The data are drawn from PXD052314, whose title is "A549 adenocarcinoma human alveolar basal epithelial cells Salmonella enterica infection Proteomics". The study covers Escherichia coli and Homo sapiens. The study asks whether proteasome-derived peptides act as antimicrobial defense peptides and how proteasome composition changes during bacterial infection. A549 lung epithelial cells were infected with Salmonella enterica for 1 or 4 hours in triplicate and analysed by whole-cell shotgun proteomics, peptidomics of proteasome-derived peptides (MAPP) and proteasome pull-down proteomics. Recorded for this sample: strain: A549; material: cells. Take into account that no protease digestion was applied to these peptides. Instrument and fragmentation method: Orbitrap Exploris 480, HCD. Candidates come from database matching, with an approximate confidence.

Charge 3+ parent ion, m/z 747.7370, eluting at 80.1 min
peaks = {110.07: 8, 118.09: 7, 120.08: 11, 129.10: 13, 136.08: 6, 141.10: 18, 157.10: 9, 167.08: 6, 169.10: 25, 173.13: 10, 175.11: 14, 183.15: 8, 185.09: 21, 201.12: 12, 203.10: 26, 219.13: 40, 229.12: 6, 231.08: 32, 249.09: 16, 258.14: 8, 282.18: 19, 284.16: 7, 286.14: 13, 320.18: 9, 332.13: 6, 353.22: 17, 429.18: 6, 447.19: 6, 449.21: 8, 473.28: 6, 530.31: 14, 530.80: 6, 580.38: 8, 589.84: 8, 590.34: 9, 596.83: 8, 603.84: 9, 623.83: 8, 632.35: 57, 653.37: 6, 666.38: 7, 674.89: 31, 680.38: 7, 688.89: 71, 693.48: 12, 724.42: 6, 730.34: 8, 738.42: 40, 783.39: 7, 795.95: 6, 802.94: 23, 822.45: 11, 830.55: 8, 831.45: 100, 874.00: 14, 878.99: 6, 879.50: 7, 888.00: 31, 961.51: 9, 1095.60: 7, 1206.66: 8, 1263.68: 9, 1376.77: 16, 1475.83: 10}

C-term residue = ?
The residue is valine (V).

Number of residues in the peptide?
Length: 21 residues.

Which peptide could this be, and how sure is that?
#1 APLAKVIHDNFGIVEGLM(+15.99)TTV (prob. 99%)

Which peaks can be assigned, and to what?
imm(H)	110.07
y(1)	118.09
imm(F)	120.08
a(2)	141.10
b(2)	169.10
TT-CO internal	175.11
TT-H2O internal	185.09
y(2)-H2O	201.12
TT internal	203.10
y(2)	219.13
VE internal	229.12
M(+15.99)T-H2O internal	231.08
M(+15.99)T internal	249.09
b(3)	282.18
VEG internal	286.14
y(3)	320.18
b(4)	353.22
EGLM(+15.99) internal	447.19
y(4)-H2O	449.21
b(9) 2+	473.28
b(6)	580.38
b(11) 2+	603.84
b(12)-NH3 2+	623.83
b(12) 2+	632.35
b(13)-NH3 2+	680.38
b(13) 2+	688.89
b(14) 2+	738.42
b(15) 2+	802.94
b(16)-H2O 2+	822.45
b(16) 2+	831.45
b(17)-H2O 2+	878.99
b(17)-H2O 2+ isotope	879.50
b(17) 2+	888.00
b(18) 2+	961.51
b(11)	1206.66
b(12)	1263.68
b(13)	1376.77
b(14)	1475.83

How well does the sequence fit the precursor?
The calculated m/z equals 747.7364; accordingly, the error equals +0.7 ppm.